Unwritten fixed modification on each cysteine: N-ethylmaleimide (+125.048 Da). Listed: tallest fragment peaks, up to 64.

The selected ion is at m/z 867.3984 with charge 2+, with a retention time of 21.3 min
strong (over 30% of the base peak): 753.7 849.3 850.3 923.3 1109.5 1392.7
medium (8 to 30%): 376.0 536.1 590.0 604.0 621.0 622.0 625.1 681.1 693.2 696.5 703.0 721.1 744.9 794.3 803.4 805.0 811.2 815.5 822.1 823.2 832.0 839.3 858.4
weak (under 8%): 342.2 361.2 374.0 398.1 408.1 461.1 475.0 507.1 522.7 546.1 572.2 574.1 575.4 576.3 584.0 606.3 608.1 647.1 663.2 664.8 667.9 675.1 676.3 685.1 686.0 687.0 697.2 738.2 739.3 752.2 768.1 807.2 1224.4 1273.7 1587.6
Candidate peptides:
* NINPADGEPCHNTVK (99%)
PTMs: only the fixed ones
Chemical formula: C72H112N22O26S
Calculated monoisotopic mass: 1732.7839 Da
Error: -0.9 ppm
Intensity explained: 37%
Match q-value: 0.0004
Measured neutral mass: 1732.782 Da
Order not shown by the fragments: N1-I2, P4-A5, G7-E8, P9-H11, N12-V14
Assignments: y13++ at 753.7, y12 at 1392.7, y7 at 923.3, y9 at 1109.5, y12++ at 696.5, b6 at 625.1, b8 at 811.2, b13++ or y13-H2O++ at 744.9, b8-NH3 or b14++ at 794.3, precursor-H2O++ at 858.4, y4 at 461.1, y10 at 1224.4, b6-NH3 at 608.1, b3 at 342.2, b14 at 1587.6, b11 at 1273.7

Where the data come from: The sample was digested using trypsin. Spectra were acquired by CID fragmentation; the instrument was Orbitrap Fusion Lumos. Fragment tolerance: 0.5 m/z.